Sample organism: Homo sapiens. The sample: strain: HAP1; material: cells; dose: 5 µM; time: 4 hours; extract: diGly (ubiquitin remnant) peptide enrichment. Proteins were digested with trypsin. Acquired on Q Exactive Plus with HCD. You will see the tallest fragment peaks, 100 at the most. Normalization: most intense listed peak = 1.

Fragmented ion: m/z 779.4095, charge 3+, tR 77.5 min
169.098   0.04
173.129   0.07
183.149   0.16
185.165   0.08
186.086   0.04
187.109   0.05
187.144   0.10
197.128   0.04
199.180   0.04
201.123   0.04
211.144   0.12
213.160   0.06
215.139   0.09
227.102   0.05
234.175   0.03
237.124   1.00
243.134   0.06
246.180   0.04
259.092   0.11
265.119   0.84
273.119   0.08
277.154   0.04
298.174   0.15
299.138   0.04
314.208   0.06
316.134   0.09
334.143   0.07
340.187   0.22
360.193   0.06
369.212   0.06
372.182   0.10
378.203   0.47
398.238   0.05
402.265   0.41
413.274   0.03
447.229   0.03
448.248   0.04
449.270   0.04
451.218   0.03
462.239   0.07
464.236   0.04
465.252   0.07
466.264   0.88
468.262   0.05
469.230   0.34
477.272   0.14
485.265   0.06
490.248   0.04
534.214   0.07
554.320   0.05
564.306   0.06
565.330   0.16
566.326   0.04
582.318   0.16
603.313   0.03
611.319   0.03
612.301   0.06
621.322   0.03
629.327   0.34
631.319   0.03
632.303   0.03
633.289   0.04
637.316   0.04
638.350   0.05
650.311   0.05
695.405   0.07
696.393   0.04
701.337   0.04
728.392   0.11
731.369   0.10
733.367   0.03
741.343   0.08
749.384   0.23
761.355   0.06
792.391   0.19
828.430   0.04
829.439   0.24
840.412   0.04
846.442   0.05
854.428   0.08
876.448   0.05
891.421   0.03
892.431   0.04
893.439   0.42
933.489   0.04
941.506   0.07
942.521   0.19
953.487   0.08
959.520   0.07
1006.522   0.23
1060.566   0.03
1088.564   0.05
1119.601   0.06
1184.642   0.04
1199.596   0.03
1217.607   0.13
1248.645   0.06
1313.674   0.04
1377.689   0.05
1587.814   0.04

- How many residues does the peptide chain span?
  A total of 20 residues.

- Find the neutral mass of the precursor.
  It is 2335.207 Da, since (m/z − 1.00728) × 3 gives that value.

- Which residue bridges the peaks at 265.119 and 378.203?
  The two peaks differ by 113.084; this matches leucine or isoleucine (L/I), residue mass 113.084.

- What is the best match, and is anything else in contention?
  TYLVSGQPLEEIITYYPAM(ox)K(+4)
Certainty: confident, 99%

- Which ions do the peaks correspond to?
  237.124 a2+
466.264 y4+
265.119 b2+
378.203 b3+
893.439 y7+
402.265 y4-CH4SO+
629.327 y5+
469.230 internal PLEE
829.439 y7-CH4SO+
1006.522 y8+
749.384 b7+
340.187 internal PLE
942.521 y8-CH4SO+
792.391 y6+
183.149 internal PL-CO
582.318 internal PLEEI
565.330 y5-CH4SO+
298.174 y2+
477.272 b4+
1217.607 b11+
211.144 internal PL
259.092 internal EE
728.392 y6-CH4SO+
731.369 b7-H2O+
187.144 internal IT-CO
215.139 internal IT
316.134 internal PAM(ox)
185.165 internal LV-CO
273.119 internal SGQ
959.520 b9+
941.506 b9-H2O+
243.134 internal LE
564.306 b5+
612.301 y5-NH3+
213.160 internal LV
360.193 b3-H2O+
1248.645 y10+
1119.601 y9+
369.212 y3+
1377.689 y11+
1088.564 b10+
187.109 internal VS
846.442 b8+
828.430 b8-H2O+
197.128 internal IT-H2O
186.086 internal GQ
1313.674 b12-NH3+
277.154 internal YL
169.098 internal PA
234.175 y2-CH4SO+
1199.596 b11-H2O+
1060.566 a10+
621.322 b6+
603.313 b6-H2O+

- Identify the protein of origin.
  Prostaglandin E synthase 2 (PTGES2, Q9H7Z7), residues 174 to 193.

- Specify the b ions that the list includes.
  b2, b3, b4, b5, b6, b7, b8, b9, b10 and b11.

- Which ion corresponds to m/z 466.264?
  The ion y4+ accounts for m/z 466.264: the last 4 residues (PAMK), charge 1+.